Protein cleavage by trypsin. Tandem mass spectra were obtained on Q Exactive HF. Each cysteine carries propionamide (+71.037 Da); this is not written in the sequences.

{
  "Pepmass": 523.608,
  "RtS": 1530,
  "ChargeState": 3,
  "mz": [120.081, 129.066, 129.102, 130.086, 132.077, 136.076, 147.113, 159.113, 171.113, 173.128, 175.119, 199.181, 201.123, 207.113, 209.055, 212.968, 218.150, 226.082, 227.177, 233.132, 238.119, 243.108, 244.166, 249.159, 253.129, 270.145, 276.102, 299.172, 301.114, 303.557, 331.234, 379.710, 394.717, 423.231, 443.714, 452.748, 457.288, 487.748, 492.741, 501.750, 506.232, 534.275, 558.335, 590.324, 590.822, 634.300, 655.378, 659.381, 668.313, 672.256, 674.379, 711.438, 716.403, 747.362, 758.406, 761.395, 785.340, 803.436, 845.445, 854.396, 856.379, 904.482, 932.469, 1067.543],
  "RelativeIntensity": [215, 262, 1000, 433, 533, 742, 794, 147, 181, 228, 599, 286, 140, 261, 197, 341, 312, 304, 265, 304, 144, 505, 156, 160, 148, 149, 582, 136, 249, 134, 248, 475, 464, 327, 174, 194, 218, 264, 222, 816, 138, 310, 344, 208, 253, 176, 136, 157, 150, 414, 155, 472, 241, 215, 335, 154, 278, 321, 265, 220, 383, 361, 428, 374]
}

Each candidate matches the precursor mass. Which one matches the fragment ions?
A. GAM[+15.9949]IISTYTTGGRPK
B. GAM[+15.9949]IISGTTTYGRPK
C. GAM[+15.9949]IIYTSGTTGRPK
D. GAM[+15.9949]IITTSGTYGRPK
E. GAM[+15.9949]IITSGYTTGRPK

GAM[+15.9949]IIYTSGTTGRPK, listed as C.

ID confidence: 0.99
Peak identities: 129.066 b2, 129.102 y1-H2O, 130.086 y1-NH3, 136.076 immonium Y, 147.113 y1, 244.166 y2, 276.102 b3, 452.748 y9++, 457.288 y4, 534.275 y10++, 558.335 y5, 590.822 y11++, 659.381 y6, 716.403 y7, 803.436 y8, 904.482 y9, 1067.543 y10